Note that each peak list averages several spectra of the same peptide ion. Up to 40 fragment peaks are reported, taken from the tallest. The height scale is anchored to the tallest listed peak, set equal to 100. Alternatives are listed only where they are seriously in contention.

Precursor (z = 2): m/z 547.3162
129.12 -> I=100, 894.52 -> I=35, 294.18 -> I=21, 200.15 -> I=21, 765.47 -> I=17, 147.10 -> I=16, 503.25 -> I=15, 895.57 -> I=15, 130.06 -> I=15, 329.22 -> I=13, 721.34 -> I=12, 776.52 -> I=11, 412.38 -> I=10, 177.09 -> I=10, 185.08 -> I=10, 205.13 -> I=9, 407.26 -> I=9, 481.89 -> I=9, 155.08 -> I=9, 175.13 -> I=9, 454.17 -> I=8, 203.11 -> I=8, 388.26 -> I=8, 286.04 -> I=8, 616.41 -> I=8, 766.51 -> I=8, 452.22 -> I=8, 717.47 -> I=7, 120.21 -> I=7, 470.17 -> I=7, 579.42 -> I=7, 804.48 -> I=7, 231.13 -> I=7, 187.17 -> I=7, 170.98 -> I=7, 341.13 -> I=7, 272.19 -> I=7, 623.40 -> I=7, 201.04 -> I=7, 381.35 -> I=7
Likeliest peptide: AKESVTAIFK
Assignment confidence: 99%
Mods: none
Formula: C50H84N12O15
Theoretical neutral mass: 1092.6179 Da
Explained intensity: 56%
Order not shown by the fragments: A1-K2, S4-V5
Peak assignments:
129.12 -> I=100 <y1-H2O>, 894.52 -> I=35 <y8>, 294.18 -> I=21 <y2>, 200.15 -> I=21 <b2>, 765.47 -> I=17 <y7>, 147.10 -> I=16 <y1>, 503.25 -> I=15 <unknown>, 895.57 -> I=15 <y8+i>, 130.06 -> I=15 <unknown>, 329.22 -> I=13 <b3>, 721.34 -> I=12 <unknown>, 776.52 -> I=11 <unknown>, 412.38 -> I=10 <unknown>, 177.09 -> I=10 <unknown>, 185.08 -> I=10 <unknown>, 205.13 -> I=9 <unknown>, 407.26 -> I=9 <y3>, 481.89 -> I=9 <unknown>, 155.08 -> I=9 <unknown>, 175.13 -> I=9 <unknown>, 454.17 -> I=8 <unknown>, 203.11 -> I=8 <unknown>, 388.26 -> I=8 <a4>, 286.04 -> I=8 <unknown>, 616.41 -> I=8 <b6>, 766.51 -> I=8 <y7+i>, 452.22 -> I=8 <unknown>, 717.47 -> I=7 <unknown>, 120.21 -> I=7 <immonium F>, 470.17 -> I=7 <unknown>, 579.42 -> I=7 <y5>, 804.48 -> I=7 <unknown>, 231.13 -> I=7 <unknown>, 187.17 -> I=7 <unknown>, 170.98 -> I=7 <unknown>, 341.13 -> I=7 <unknown>, 272.19 -> I=7 <unknown>, 623.40 -> I=7 <unknown>, 201.04 -> I=7 <unknown>, 381.35 -> I=7 <unknown>

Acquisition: The sample analysed here came from Zea mays. Fragmentation type: HCD. Fragment m/z values are accurate only to about 0.5.